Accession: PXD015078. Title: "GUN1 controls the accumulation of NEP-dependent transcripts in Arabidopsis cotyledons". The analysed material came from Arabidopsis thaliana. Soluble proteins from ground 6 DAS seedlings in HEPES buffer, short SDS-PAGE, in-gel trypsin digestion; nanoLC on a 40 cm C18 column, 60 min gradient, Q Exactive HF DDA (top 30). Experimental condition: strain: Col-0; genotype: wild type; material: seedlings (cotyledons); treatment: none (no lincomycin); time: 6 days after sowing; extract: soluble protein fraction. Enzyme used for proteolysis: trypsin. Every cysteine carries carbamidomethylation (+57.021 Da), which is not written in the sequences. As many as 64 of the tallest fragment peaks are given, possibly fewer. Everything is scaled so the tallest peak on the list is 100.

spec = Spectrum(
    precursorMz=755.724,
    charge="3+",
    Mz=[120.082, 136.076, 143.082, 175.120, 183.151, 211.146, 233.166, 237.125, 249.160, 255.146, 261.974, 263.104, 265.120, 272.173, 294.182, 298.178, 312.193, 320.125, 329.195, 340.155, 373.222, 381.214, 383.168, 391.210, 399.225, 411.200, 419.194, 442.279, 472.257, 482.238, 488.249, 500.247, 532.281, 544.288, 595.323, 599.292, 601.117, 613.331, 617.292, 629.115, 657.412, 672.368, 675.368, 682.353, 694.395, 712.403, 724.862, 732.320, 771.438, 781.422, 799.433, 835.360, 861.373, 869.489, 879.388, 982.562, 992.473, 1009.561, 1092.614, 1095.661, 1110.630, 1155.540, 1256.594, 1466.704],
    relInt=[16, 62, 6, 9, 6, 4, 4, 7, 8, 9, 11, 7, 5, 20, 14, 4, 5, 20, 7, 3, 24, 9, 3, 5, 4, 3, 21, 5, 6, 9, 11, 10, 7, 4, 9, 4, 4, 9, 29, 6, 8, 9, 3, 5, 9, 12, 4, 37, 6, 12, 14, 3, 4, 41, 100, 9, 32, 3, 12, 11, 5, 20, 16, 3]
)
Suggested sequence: AAGGSGVLVSPLTYIFDEDTPR, probability 0.99
Formula: C101H157N25O34
Bonds covered: 15 of 21
Order taken from the database: G3-V7, P11-L12
Fragment matches: y1 175.120, y2 272.173, y3 373.222, y4 488.249, y5 617.292, y6 732.320, y7 879.388, y8 992.473, y9 1155.540, y10 1256.594, b2 143.082, b7 500.247, b8 613.331, b9 712.403, b10 799.433, b12 1009.561, b13 1110.630, y2-NH3 255.146, y7-H2O 861.373, y12-H2O^2+ 724.862, b6-H2O 383.168, b7-H2O 482.238, b8-H2O 595.323, b9-H2O 694.395, b10-H2O 781.422, b13-H2O 1092.614, a7 472.257, a10 771.438, int(PL-CO) 183.151, int(PL) 211.146, int(TY-CO) 237.125, int(FD) 263.104, int(TY) 265.120, int(PLT-H2O) 294.182, int(SPL) 298.178, int(PLT) 312.193, int(SPLT) 399.225, immonium F 120.082, immonium Y 136.076